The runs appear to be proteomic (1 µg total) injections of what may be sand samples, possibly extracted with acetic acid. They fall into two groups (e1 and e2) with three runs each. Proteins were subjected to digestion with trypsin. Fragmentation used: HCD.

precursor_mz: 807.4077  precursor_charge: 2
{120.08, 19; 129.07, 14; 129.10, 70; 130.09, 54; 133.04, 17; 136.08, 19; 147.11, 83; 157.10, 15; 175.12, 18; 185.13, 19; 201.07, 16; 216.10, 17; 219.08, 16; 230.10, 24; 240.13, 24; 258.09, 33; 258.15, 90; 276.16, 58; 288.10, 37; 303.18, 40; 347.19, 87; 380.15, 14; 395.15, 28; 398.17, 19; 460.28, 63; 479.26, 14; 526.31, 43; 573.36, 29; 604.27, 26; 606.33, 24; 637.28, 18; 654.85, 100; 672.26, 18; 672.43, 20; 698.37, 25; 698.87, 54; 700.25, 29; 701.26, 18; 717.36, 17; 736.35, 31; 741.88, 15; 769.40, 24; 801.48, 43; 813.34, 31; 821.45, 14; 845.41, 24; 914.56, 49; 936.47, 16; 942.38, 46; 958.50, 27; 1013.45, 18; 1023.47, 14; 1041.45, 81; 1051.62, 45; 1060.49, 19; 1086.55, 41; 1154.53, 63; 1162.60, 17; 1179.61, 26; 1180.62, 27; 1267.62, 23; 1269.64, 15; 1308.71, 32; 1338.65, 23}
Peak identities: y1 (147.11) | y2 (276.16) | y3 (347.19) | y4 (460.28) | y5 (573.36) | y6 (672.43) | y7 (801.48) | y8 (914.56) | y9 (1051.62) | y9++ (526.31) | y10++ (606.33) | y11 (1308.71) | y11++ (654.85) | y12++ (698.37) | y13++ (741.88) | b2 (219.08) | b7 (813.34) | b8 (942.38) | b9 (1041.45) | b10 (1154.53) | b11 (1267.62) | b12 (1338.65) | y1-H2O (129.10) | y1-NH3 (130.09) | y2-H2O (258.15) | b2-H2O (201.07) | b3-H2O (288.10) | b7-H2O++ (398.17) | a9 (1013.45) | internal LA (185.13) | internal PC[Carbamidomethyl]-CO (230.10) | internal PC[Carbamidomethyl] (258.09) | internal PC[Carbamidomethyl]H (395.15) | internal HIEV (479.26) | internal PC[Carbamidomethyl]HIE (637.28) | internal PC[Carbamidomethyl]HIEV (736.35) | C(cam) immonium (133.04)
Putative peptide: MSSPC[Carbamidomethyl]HIEVILAEK [0.99]
Formula: C69H116N18O22S2 | Calculated mass: 1612.7953 Da | Mass error: +3.4 ppm | Explained intensity: 71% | Neutral mass: 1612.801 Da | Order taken from the database: none